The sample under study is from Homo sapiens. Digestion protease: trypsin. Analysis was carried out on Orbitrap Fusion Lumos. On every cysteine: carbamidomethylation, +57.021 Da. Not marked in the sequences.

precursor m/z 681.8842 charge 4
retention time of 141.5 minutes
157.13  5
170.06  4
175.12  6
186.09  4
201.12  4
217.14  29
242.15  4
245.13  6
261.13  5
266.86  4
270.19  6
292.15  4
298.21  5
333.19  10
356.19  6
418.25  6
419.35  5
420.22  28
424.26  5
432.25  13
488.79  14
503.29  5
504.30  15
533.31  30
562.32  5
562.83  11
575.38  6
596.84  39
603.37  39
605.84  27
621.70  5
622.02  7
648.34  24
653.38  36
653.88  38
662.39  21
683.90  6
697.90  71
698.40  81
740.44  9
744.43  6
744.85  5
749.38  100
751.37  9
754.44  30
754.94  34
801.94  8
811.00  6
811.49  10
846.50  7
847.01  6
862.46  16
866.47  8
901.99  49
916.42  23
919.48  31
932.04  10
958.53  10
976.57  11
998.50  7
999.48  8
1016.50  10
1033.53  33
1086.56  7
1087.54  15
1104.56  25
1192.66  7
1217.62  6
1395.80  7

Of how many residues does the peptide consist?
Peptide length = 25 residues.

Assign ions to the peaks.
175.12 y1 +R, 333.19 y3 +SA, 420.22 y4 +S, 533.31 y5 +L, 648.34 y6 +D, 749.38 y7 +T, 862.46 y8 +L, 919.48 y9 +G, 1033.53 y10 +N, 1104.56 y11 +A, 270.19 b2 +LR, 504.30 b4 +PH, 603.37 b5 +V, 432.25 b7^2+ +PY, 976.57 b8 +L, 488.79 b8^2+, 562.32 b9^2+ +F, 605.84 b10^2+ +S, 662.39 b11^2+ +L, 697.90 b12^2+ +A, 754.44 b13^2+ +L, 846.50 b15^2+ +LA, 932.04 b17^2+ +NG, 621.70 b17^3+, 1016.50 y10-NH3, 1086.56 y11-H2O, 1087.54 y11-NH3, 866.47 y17-NH3^2+, 1192.66 b10-H2O, 596.84 b10-H2O^2+, 653.38 b11-H2O^2+, 575.38 a5, 186.09 int AN, 201.12 int SL, 261.13 int PY, 298.21 int LAL, 356.19 int LANG, 653.88 b11-H2O^2+ isotope, 698.40 b12^2+ isotope, 754.94 b13^2+ isotope

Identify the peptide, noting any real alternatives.
LRPHVPYLFSLALLANGLTDLSSAR, very high, 99%

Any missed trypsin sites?
Zero missed sites.

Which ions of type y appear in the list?
y1, y3, y4, y5, y6, y7, y8, y9, y10 and y11.